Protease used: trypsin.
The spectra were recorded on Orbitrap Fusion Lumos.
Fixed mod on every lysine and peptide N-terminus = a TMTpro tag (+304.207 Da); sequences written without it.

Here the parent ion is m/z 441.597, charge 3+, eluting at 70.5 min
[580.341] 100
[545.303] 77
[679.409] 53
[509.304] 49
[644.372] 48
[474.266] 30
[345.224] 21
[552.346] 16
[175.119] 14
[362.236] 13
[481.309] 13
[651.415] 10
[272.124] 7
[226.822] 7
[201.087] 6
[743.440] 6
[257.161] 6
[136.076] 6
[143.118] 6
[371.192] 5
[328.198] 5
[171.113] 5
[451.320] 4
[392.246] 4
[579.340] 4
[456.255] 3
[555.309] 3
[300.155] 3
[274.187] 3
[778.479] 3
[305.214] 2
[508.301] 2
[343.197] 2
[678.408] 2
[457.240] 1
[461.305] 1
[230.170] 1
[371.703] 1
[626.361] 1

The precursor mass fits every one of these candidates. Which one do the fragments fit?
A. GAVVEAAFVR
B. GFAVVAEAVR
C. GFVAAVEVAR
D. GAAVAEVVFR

Select B (GFAVVAEAVR). Looking at matched b and y ions, we get 3 for A, 12 for B, 7 for C and 2 for D.

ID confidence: very strong
Peak assignments:
| m/z | ion |
|---|---|
| 175.119 | y1 |
| 274.187 | y2 |
| 345.224 | y3 |
| 474.266 | y4 |
| 545.303 | y5 |
| 644.372 | y6 |
| 743.440 | y7 |
| 362.236 | b1 |
| 509.304 | b2 |
| 580.341 | b3 |
| 679.409 | b4 |
| 778.479 | b5 |
| 257.161 | y2-NH3 |
| 328.198 | y3-NH3 |
| 456.255 | y4-H2O |
| 457.240 | y4-NH3 |
| 626.361 | y6-H2O |
| 481.309 | a2 |
| 552.346 | a3 |
| 651.415 | a4 |
| 143.118 | internal AV-CO |
| 171.113 | internal AV |
| 201.087 | internal AE |
| 272.124 | internal AEA |
| 300.155 | internal VAE |
| 371.192 | internal VAEA |
| 305.214 | tag ion |